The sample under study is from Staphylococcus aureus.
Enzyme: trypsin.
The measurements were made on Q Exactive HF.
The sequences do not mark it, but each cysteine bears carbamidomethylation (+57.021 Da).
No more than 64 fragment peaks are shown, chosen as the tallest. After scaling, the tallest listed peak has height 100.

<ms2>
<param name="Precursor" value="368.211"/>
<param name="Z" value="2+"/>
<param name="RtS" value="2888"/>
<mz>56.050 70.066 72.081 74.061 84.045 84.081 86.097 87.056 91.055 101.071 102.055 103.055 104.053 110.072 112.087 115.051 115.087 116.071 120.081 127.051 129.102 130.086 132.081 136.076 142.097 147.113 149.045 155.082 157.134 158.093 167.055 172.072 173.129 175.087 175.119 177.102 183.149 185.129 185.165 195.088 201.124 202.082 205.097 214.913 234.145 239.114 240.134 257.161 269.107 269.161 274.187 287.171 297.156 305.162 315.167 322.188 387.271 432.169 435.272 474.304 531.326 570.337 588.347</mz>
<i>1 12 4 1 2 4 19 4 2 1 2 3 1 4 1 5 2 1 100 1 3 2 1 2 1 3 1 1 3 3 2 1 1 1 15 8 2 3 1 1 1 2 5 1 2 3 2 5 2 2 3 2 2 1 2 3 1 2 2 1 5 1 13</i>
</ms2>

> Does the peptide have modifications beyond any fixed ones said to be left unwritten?
No.

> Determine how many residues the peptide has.
7 residues.

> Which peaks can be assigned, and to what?
ion	m/z
y1+ +R	175.119
y2+ +V	274.187
y3+ +I	387.271
y4+ +S	474.304
y5+ +G	531.326
y6+ +G	588.347
b2+ +FG	205.097
y1-NH3+	158.093
y2-NH3+	257.161
y6-H2O+	570.337
a2+	177.102
GG-CO internal	87.056
GG internal	115.051
SI-CO internal	173.129
SI internal	201.124
GGS internal	202.082
GGSI internal	315.167
imm V	72.081
imm L/I	86.097
imm R-NH3	112.087
imm F	120.081

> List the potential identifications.
FGGSIVR
Estimated probability: 99%

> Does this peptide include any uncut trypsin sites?
Missed sites: 0.

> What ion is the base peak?
The signal at m/z 120.081 corresponds to imm F, namely the immonium ion of phenylalanine.

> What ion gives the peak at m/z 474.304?
The ion y4+ accounts for m/z 474.304: the last 4 residues (SIVR), charge 1+.